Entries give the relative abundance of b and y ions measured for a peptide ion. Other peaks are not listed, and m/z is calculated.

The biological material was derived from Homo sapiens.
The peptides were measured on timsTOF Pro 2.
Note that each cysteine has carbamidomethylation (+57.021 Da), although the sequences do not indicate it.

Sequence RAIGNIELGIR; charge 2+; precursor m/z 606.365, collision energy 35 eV
(1055.621,100) (y10),(458.309,78) (y4),(512.294,65) (b5),(625.378,49) (b6),
(924.526,49) (b9),(814.478,48) (y7),(700.435,45) (y6),(754.421,44) (b7),
(984.584,13) (y9)

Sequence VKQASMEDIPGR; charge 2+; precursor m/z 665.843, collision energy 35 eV
(889.408,100) (b8),(442.277,87) (y4),(904.419,80) (y8),(356.229,76) (b3),
(557.304,67) (y5),(975.456,56) (y9),(329.193,44) (y3),(686.347,40) (y6),
(817.387,24) (y7),(1103.515,18) (y10)

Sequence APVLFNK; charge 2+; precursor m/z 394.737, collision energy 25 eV
(521.308,100) (y4),(717.429,76) (y6),(261.156,56) (y2),(408.224,33) (y3),
(620.377,15) (y5)

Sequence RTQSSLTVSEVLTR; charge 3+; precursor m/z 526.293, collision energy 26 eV
(704.394,100) (y6),(244.663,85) (y4(2+)),(560.279,84) (b5),(389.251,81) (y3),
(617.362,59) (y5),(803.462,46) (y7),(904.510,27) (y8),(488.319,21) (y4),
(673.363,21) (b6),(1089.553,12) (b10)

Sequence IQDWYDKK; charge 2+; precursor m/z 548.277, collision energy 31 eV
(242.150,100) (b2),(275.208,98) (y2),(854.404,97) (y6),(553.298,94) (y4),
(739.377,85) (y5),(390.235,69) (y3),(982.463,40) (y7),(357.177,39) (b3),
(543.256,35) (b4)

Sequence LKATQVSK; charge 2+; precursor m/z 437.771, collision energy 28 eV
(633.357,100) (y6),(333.213,39) (y3),(542.330,32) (b5),(234.145,32) (y2),
(313.223,32) (b3),(761.452,30) (y7),(461.272,24) (y4),(562.320,18) (y5),
(728.430,11) (b7)

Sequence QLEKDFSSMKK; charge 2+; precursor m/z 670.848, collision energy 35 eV
(842.408,100) (y7),(727.381,98) (y6),(970.503,88) (y8),(371.193,85) (b3),
(761.383,52) (b6),(406.248,35) (y3),(614.314,23) (b5),(1066.487,23) (b9),
(1099.545,21) (y9)

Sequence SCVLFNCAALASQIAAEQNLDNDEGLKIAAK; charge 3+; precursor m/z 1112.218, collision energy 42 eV
(1307.661,100) (y25(2+)),(248.070,94) (b2),(1227.645,94) (y24(2+)),(347.138,69) (b3),
(460.222,64) (b4),(900.460,55) (y17(2+)),(607.291,34) (b5),(1100.066,31) (y21(2+)),
(1438.216,29) (y27(2+)),(700.472,27) (y7),(1364.682,26) (y26(2+)),(643.450,16) (y6),
(1494.758,14) (y28(2+)),(1535.734,14) (b14),(721.334,12) (b6),(952.402,12) (b8),
(1064.548,12) (y20(2+)),(1192.127,12) (y23(2+)),(1544.293,12) (y29(2+))

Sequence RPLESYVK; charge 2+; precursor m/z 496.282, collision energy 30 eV
(496.288,100) (b4),(835.456,51) (y7),(746.383,34) (b6),(496.277,30) (y4),
(583.320,27) (b5),(409.245,18) (y3),(367.245,17) (b3),(625.319,10) (y5),
(845.452,6) (b7),(738.403,4) (y6)

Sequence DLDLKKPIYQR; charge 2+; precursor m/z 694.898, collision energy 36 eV
(344.145,100) (b3),(676.378,100) (y5),(457.229,78) (b4),(229.118,55) (b2),
(804.473,49) (y6),(1160.679,34) (y9),(303.178,30) (y2),(466.241,23) (y3),
(579.325,21) (y4),(1045.652,11) (y8),(932.568,10) (y7)

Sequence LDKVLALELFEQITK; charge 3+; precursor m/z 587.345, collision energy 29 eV
(765.414,100) (y6),(640.403,90) (b6),(1007.541,64) (y8),(361.245,57) (y3),
(753.487,53) (b7),(878.498,47) (y7),(652.877,31) (y11(2+)),(569.366,30) (b5),
(995.614,29) (b9),(882.529,16) (b8),(456.282,14) (b4),(618.346,14) (y5)

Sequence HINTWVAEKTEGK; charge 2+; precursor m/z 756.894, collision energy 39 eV
(1262.638,100) (y11),(751.389,92) (b6),(691.362,88) (y6),(1047.547,86) (y9),
(951.468,80) (b8),(466.241,61) (b4),(251.150,59) (b2),(562.320,59) (y5),
(1079.563,45) (b9),(434.225,42) (y4),(1375.722,42) (y12),(333.177,41) (y3),
(762.399,38) (y7),(1309.654,38) (b11),(652.320,36) (b5),(1180.611,36) (b10),
(822.426,17) (b7),(365.193,16) (b3),(861.468,16) (y8),(1148.595,16) (y10)

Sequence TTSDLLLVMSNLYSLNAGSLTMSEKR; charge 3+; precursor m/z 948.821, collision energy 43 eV
(518.246,100) (b5),(1164.109,91) (y21(2+)),(778.891,61) (y14(2+)),(631.330,59) (b6),
(951.493,59) (y8),(935.970,58) (y17(2+)),(597.301,55) (y11(2+)),(744.414,53) (b7),
(1051.024,52) (y19(2+)),(843.482,50) (b8),(650.329,41) (y5),(864.461,36) (y7),
(1306.678,35) (y12),(519.289,33) (y4),(1008.514,33) (y9),(1001.490,26) (y18(2+)),
(476.250,14) (y8(2+)),(1107.567,13) (y20(2+)),(405.162,12) (b4),(974.523,12) (b9),
(1321.680,12) (y24(2+)),(1556.774,11) (y14)

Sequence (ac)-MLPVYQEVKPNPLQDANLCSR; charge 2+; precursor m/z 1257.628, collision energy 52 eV
(646.327,100) (b5),(835.373,81) (y7),(1679.883,62) (b14),(1384.664,53) (y12),
(720.346,18) (y6),(903.428,15) (b7),(535.266,14) (y4)